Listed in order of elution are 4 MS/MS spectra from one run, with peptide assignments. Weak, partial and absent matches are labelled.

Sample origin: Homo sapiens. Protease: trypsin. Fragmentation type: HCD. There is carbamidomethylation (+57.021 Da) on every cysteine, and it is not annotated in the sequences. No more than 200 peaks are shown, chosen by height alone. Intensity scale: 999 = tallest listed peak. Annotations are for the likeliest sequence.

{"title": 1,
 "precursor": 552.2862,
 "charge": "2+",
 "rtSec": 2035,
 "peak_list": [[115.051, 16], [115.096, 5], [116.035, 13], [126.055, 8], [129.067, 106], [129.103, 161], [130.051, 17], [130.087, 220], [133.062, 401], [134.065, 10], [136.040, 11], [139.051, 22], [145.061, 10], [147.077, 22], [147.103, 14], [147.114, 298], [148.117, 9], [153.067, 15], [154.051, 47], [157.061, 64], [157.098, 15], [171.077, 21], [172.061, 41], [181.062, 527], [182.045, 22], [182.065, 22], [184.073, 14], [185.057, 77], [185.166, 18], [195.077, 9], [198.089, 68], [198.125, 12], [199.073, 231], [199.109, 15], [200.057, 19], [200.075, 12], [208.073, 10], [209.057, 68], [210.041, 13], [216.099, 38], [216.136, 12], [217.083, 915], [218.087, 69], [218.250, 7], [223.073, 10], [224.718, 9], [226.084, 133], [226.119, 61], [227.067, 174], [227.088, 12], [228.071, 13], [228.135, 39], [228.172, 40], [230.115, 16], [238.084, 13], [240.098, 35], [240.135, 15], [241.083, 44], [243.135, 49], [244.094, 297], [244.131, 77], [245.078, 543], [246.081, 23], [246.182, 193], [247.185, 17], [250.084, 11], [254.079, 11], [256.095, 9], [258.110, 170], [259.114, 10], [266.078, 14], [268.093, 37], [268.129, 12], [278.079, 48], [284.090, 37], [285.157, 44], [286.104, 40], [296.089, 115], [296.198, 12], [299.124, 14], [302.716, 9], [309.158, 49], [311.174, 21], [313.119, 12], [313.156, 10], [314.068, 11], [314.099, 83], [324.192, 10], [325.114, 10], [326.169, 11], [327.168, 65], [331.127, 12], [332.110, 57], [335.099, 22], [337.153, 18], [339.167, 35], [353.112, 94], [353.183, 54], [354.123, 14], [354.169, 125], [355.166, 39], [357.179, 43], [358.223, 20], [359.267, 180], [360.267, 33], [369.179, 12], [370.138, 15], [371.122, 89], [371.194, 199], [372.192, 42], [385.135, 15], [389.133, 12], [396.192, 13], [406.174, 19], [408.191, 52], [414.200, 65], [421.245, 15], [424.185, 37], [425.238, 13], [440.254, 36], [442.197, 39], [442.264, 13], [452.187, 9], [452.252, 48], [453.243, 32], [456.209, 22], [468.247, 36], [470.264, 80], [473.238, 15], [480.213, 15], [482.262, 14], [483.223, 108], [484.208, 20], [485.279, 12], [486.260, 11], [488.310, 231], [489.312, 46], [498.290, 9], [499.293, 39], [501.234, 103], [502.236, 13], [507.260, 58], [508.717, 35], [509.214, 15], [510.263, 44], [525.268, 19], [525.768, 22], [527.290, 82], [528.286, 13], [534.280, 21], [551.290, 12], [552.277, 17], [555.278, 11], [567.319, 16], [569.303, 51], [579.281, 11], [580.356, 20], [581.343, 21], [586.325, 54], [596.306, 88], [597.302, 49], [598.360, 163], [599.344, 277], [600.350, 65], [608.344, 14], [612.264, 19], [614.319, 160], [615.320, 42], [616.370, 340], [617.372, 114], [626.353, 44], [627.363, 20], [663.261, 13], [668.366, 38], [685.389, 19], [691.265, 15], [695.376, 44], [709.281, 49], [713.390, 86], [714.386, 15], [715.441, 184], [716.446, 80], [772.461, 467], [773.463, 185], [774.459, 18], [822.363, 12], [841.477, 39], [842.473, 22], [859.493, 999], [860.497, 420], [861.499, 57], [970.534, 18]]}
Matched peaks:
  129.103 y1-H2O
  130.087 y1-NH3
  145.061 internal SG
  147.114 y1
  148.117 y1 isotope
  157.098 internal GV
  217.083 a2
  218.087 a2 isotope
  226.119 internal SGV-H2O
  227.067 b2-H2O
  228.071 b2-H2O isotope
  228.135 internal VQ
  228.172 y2-H2O
  230.115 internal QE-CO
  240.098 internal QE-H2O
  243.135 internal EL
  244.131 internal SGV
  245.078 b2
  246.081 b2 isotope
  246.182 y2
  247.185 y2 isotope
  258.110 internal QE
  259.114 internal QE isotope
  285.157 internal GVQ
  314.099 b3-H2O
  332.110 b3
  339.167 internal VQE-H2O
  353.183 internal QEL-H2O
  357.179 internal VQE
  358.223 y6++
  359.267 y3
  360.267 y3 isotope
  371.122 b4-H2O
  371.194 internal QEL
  372.192 internal SGVQ
  389.133 b4
  414.200 internal GVQE
  421.245 y8-H2O++
  470.264 internal VQEL
  486.260 y9-NH3++
  488.310 y4
  489.312 y4 isotope
  598.360 y5-H2O
  599.344 y5-NH3
  600.350 y5-NH3 isotope
  616.370 y5
  617.372 y5 isotope
  715.441 y6
  716.446 y6 isotope
  772.461 y7
  773.463 y7 isotope
  841.477 y8-H2O
  859.493 y8
  860.497 y8 isotope
  861.499 y8 2nd isotope
  970.534 y9-H2O
Proposed sequence: DQ(+0.98)SGVQELVK
Certainty: 0.99
Other possibilities: none found

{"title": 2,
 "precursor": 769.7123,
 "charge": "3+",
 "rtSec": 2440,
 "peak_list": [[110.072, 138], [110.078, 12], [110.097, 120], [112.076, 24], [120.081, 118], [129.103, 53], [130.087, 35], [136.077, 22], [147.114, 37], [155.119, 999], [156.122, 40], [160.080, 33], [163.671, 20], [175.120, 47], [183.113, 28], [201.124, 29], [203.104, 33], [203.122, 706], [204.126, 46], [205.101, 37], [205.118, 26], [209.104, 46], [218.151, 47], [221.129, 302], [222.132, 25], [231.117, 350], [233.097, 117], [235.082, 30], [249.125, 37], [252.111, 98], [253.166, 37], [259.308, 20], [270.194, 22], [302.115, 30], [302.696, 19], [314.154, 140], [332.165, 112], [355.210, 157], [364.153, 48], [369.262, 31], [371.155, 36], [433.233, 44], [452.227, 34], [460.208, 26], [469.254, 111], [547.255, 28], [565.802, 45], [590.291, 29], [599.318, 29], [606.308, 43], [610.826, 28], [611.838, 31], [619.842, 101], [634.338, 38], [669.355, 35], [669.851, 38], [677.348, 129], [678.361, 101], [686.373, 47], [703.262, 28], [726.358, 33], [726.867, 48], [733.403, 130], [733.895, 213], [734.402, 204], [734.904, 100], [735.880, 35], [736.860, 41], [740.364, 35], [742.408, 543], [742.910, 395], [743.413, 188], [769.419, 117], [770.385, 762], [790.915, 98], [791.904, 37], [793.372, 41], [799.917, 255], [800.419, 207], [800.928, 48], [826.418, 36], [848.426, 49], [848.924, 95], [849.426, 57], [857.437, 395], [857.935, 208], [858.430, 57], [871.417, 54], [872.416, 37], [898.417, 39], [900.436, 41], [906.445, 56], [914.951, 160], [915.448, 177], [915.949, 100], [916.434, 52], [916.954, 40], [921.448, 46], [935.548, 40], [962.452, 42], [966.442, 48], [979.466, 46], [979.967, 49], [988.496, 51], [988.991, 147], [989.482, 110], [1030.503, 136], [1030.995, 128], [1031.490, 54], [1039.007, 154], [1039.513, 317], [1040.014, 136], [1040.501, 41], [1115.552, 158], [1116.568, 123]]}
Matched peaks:
  110.072 imm. H
  120.081 imm. F
  129.103 y1-H2O
  130.087 y1-NH3
  147.114 y1
  201.124 y2-NH3
  203.122 a2
  204.126 a2 isotope
  205.101 internal MT-CO
  209.104 internal HA
  218.151 y2
  221.129 internal TF-CO
  222.132 internal TF-CO isotope
  231.117 b2
  233.097 internal MT
  249.125 internal TF
  252.111 internal HN
  270.194 internal IR
  314.154 b3-H2O
  332.165 b3
  355.210 y3
  364.153 internal TFD
  369.262 internal IRV
  452.227 y4-NH3
  460.208 internal HAHN
  469.254 y4
  547.255 b9++
  606.308 y5
  677.348 y6
  733.895 y13-NH3++
  734.402 y13-NH3++ isotope
  734.904 y13-NH3++ 2nd isotope
  742.408 y13++
  742.910 y13++ isotope
  743.413 y13++ 2nd isotope
  790.915 y14-H2O++
  799.917 y14++
  800.419 y14++ isotope
  848.426 y15-H2O++
  848.924 y15-NH3++
  849.426 y15-NH3++ isotope
  857.437 y15++
  857.935 y15++ isotope
  858.430 y15++ 2nd isotope
  906.445 y16-NH3++
  914.951 y16++
  915.448 y16++ isotope
  915.949 y16++ 2nd isotope
  979.466 y17-H2O++
  979.967 y17-H2O++ isotope
  1030.503 y18-NH3++
  1039.007 y18++
  1039.513 y18++ isotope
  1040.014 y18++ 2nd isotope
  1115.552 y10
Proposed sequence: VMTFDDDIRVPFGHAHNHAK
Certainty: 0.99
Other possibilities: none found

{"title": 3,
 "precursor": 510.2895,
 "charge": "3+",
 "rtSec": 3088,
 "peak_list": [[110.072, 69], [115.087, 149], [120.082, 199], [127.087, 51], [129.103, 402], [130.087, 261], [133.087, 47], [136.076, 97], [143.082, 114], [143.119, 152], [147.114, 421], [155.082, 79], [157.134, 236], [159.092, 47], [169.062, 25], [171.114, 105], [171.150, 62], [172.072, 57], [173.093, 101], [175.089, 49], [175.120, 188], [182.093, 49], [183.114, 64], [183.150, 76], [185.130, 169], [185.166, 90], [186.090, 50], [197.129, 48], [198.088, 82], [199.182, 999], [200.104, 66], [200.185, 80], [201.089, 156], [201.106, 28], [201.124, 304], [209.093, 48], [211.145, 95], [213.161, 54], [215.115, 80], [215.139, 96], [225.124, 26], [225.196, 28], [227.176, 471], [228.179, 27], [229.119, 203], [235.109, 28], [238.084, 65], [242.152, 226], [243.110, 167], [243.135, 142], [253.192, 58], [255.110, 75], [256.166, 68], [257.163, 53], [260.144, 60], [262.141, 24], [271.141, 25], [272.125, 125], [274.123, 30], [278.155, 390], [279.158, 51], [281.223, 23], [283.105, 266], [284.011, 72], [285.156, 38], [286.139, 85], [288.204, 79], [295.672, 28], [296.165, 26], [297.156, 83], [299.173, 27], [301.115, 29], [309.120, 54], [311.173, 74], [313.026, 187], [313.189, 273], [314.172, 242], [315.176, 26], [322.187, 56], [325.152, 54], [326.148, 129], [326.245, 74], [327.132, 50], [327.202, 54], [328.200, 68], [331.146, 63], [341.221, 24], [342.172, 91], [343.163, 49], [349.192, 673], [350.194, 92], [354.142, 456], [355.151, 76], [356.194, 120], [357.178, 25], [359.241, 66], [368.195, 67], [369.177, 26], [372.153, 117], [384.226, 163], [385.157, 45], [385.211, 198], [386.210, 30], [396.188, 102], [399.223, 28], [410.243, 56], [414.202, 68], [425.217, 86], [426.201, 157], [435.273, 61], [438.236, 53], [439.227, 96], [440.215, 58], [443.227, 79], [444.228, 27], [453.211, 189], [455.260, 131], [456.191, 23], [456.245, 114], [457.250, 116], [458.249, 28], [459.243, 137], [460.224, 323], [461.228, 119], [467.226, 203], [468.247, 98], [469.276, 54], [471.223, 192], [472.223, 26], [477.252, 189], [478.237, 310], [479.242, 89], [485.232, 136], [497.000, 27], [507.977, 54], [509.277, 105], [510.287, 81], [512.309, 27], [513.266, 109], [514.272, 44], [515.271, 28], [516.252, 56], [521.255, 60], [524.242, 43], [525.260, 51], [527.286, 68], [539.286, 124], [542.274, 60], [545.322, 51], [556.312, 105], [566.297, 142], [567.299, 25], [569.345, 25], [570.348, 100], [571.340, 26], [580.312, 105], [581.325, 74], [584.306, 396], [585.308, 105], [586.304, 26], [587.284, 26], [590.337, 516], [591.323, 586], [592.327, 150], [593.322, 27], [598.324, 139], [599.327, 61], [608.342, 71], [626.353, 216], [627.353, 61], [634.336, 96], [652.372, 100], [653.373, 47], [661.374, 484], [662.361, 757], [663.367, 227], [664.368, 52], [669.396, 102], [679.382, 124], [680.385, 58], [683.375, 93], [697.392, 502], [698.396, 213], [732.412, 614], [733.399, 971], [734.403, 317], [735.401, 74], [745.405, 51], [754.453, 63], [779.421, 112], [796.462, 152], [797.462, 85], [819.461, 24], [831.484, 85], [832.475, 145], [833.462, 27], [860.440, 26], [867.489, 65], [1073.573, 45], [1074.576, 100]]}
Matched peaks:
  129.103 y1-H2O
  130.087 y1-NH3
  147.114 y1
  172.072 internal GGG
  186.090 internal GGA
  199.182 a2
  200.185 a2 isotope
  227.176 b2
  228.179 b2 isotope
  242.152 internal AVA
  243.110 internal GGGA
  256.166 internal AAL
  260.144 y2-H2O
  278.155 y2
  279.158 y2 isotope
  285.156 internal GGAV
  286.139 internal VEG
  295.672 y5++
  299.173 internal GAVA
  301.115 internal EGGG
  313.189 internal ALQ
  326.245 b3
  331.146 internal QAM
  343.163 internal VEGG
  349.192 y3
  350.194 y3 isotope
  384.226 internal AALQ
  399.223 internal IVEG
  444.228 internal LQAM
  459.243 y4-H2O
  460.224 y4-NH3
  461.228 y4-NH3 isotope
  477.252 y4
  512.309 b5
  590.337 y5
  608.342 b7-H2O
  626.353 b7
  627.353 b7 isotope
  661.374 y6
  669.396 a8
  679.382 b8-H2O
  680.385 b8-H2O isotope
  697.392 b8
  698.396 b8 isotope
  732.412 y7
  796.462 b9
  797.462 b9 isotope
  831.484 y8
Proposed sequence: IIVEGGGAVAALQAMK picked at isotope +1
Certainty: 0.80
Other possibilities: IIVEGGGAVAALQ(+0.98)AMK (0.05)
A deamidated peptide is hard to tell from a heavier isotope of the unmodified one.

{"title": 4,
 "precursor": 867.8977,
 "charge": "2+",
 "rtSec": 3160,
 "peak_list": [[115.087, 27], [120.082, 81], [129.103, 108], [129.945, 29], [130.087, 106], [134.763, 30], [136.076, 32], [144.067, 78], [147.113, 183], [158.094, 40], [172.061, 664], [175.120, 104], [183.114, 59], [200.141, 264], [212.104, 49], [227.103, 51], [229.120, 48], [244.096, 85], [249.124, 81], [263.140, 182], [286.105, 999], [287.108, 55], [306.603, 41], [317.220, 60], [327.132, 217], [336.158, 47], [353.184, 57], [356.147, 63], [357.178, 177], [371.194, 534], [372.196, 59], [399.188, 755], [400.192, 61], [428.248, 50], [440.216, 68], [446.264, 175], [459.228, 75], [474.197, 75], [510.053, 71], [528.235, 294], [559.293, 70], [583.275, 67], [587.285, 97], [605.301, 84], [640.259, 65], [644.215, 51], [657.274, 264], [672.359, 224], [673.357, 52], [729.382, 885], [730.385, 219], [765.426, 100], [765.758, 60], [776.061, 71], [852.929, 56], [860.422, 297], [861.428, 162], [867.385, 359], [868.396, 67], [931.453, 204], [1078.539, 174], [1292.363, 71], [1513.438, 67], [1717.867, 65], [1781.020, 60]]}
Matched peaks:
  120.082 imm. F
  129.103 y1-H2O
  130.087 y1-NH3
  144.067 a1
  147.113 y1
  172.061 b1
  227.103 internal PE
  286.105 b2
  287.108 b2 isotope
  317.220 y3
  356.147 internal PEE
  357.178 internal NIE
  371.194 a3
  372.196 a3 isotope
  399.188 b3
  400.192 b3 isotope
  428.248 y4-H2O
  446.264 y4
  528.235 b4
  657.274 b5
  672.359 y6
  673.357 y6 isotope
  729.382 y7
  730.385 y7 isotope
  860.422 y8
  861.428 y8 isotope
  931.453 y9
  1078.539 y10
Proposed sequence: (+42.01)-ENIEEFAMGPEEAVK
Certainty: 0.90
Other possibilities: none found